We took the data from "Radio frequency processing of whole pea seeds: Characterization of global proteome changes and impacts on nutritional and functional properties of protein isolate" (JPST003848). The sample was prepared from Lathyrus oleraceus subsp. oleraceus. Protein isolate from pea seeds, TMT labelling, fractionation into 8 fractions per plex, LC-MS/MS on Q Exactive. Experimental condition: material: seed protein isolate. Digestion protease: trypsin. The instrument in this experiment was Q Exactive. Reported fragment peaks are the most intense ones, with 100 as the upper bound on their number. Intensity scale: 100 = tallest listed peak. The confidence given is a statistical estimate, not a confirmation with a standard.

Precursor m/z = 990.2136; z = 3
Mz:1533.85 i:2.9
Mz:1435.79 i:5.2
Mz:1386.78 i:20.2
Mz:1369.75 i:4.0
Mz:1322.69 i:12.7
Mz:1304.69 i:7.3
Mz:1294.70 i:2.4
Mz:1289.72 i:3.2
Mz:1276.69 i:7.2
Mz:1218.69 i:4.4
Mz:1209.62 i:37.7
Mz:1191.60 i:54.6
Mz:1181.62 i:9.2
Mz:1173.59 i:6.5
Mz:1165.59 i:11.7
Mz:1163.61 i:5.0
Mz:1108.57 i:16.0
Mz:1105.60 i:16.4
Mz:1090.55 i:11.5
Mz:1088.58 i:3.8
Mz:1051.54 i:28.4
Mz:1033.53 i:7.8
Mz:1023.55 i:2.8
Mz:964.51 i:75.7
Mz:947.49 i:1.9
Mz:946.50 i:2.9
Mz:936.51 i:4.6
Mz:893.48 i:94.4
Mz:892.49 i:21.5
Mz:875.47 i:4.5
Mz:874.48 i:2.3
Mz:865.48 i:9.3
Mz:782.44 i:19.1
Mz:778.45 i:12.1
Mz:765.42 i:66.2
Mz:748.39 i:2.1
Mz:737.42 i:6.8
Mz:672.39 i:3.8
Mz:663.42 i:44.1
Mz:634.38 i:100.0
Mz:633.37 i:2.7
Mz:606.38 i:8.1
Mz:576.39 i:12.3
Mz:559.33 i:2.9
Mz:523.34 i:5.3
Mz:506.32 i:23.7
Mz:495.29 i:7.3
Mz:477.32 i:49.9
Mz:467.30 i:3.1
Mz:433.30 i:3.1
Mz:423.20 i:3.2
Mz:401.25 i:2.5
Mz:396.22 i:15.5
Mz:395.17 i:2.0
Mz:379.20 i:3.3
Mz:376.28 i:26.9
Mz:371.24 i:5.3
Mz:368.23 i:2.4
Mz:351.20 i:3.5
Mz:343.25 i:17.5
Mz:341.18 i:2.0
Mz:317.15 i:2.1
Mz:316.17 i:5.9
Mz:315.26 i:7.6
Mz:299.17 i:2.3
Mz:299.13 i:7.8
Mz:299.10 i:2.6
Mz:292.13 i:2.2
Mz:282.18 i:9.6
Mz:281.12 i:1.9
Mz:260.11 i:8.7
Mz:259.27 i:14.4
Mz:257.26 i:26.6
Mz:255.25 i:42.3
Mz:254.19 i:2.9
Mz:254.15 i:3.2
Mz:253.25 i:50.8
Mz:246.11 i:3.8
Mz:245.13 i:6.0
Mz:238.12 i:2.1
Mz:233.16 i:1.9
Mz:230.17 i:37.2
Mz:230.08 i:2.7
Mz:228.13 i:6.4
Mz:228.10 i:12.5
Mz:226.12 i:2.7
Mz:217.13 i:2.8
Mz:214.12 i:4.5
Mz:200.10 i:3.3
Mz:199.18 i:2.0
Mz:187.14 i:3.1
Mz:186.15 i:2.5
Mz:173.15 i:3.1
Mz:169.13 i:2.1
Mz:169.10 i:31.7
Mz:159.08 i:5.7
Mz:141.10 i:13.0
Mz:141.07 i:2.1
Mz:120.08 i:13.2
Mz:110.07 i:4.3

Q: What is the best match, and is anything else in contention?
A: (tmt)-LYQMQASGTLLFPAINVNDSVTK(tmt)
Conf.: confident
Competing matches: -

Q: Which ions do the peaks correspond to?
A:
ion	m/z
immonium F	120.08
internal AS-H2O	141.07
internal PA-CO	141.10
internal AS	159.08
internal PA	169.10
internal QA	200.10
internal NV	214.12
internal FP-CO	217.13
internal SGT-H2O	228.10
internal IN	228.13
internal ND	230.08
whole tag	230.17
internal FP	245.13
internal SGT	246.11
internal QM	260.11
internal PAI	282.18
internal YQ	292.13
internal AIN	299.17
a1	315.26
internal FPA	316.17
internal ASGT	317.15
b1	343.25
y1	376.28
internal PAIN	396.22
y2	477.32
internal PAINV	495.29
b2	506.32
y3	576.39
a3	606.38
b3	634.38
y4	663.42
a4	737.42
b4-NH3	748.39
b4	765.42
y5	778.45
a5	865.48
y6-H2O	874.48
b5-H2O	875.47
y6	892.49
b5	893.48
a6	936.51
b6-H2O	946.50
b6-NH3	947.49
b6	964.51
a7	1023.55
b7-H2O	1033.53
b7	1051.54
y8-NH3	1088.58
b8-H2O	1090.55
y8	1105.60
b8	1108.57
a9	1181.62
b9-H2O	1191.60
b9	1209.62
y9	1218.69
y10	1289.72
a10	1294.70
b10-H2O	1304.69
b10	1322.69
y11-NH3	1369.75
y11	1386.78
b11	1435.79
y12	1533.85

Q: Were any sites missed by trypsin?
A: Count: 0.

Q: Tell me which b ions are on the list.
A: b1, b2, b3, b4, b5, b6, b7, b8, b9, b10 and b11.